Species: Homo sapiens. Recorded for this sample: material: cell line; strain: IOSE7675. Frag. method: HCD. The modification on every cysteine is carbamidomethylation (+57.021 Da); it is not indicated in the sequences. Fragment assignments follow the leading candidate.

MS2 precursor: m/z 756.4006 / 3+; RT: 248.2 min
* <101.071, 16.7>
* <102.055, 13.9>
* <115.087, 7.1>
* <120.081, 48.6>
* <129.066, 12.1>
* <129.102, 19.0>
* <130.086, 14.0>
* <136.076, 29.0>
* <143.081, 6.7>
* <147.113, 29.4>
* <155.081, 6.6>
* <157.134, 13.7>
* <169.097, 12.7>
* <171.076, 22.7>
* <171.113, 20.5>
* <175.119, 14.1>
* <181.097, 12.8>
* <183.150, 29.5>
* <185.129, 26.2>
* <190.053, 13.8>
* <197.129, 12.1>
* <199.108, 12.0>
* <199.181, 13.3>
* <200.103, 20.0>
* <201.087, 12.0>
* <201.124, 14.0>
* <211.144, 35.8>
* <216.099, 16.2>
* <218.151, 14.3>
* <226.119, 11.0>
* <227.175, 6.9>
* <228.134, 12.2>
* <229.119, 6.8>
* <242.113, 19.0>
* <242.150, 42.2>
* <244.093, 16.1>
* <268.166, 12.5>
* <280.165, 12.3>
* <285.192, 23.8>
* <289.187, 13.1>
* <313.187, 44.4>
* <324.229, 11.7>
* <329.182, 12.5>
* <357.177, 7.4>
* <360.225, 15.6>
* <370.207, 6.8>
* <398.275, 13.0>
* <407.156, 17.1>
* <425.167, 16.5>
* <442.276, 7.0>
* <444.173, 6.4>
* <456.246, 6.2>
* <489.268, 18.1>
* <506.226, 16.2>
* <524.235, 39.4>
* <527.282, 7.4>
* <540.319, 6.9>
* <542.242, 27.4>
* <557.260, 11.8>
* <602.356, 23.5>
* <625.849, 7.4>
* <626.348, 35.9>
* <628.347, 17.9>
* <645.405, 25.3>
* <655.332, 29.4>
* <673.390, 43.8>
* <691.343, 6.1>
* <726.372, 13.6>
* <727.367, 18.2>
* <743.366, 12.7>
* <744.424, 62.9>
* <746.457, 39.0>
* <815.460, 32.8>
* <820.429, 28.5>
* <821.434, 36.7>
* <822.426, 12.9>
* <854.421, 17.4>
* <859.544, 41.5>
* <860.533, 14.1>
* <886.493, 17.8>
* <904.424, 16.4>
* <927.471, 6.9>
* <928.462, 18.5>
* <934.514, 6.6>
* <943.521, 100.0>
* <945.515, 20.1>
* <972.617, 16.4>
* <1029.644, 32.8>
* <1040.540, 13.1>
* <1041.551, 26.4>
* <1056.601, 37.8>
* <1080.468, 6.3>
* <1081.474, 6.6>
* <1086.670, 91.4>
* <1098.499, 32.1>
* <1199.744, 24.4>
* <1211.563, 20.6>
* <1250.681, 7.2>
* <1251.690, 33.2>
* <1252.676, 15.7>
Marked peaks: y1 +K = 147.113; y2 +A = 218.151; y3 +A = 289.187; y4 +A = 360.225; y5 +E = 489.268; y6 +I = 602.356; y7 +A = 673.390; y8 +A = 744.424; y9 +A = 815.460; y10 +A = 886.493; y11 +G = 943.521; y12 +L = 1056.601; b5 = 542.242; b6 +I = 655.332; b7 +A = 726.372; b10 +ENE = 1098.499; b11 +L = 1211.563; y1-H2O = 129.102; y1-NH3 = 130.086; y2-NH3 = 201.124; b4-H2O = 425.167; b5-H2O = 524.235; b10-NH3 = 1081.474; a1 = 102.055; int GAA = 200.103; int LGA = 242.150; int LGAA = 313.187; int NEL = 357.177; int AENE = 444.173
Rank 1: EDPTVIAENELLGAAAAIEAAAK
P(correct): 99%
Modified residues: none | Elemental formula: C98H163N25O36 | Intensity explained: 38% | Bond coverage: 16 of 22 | Precursor neutral mass: 2266.180 Da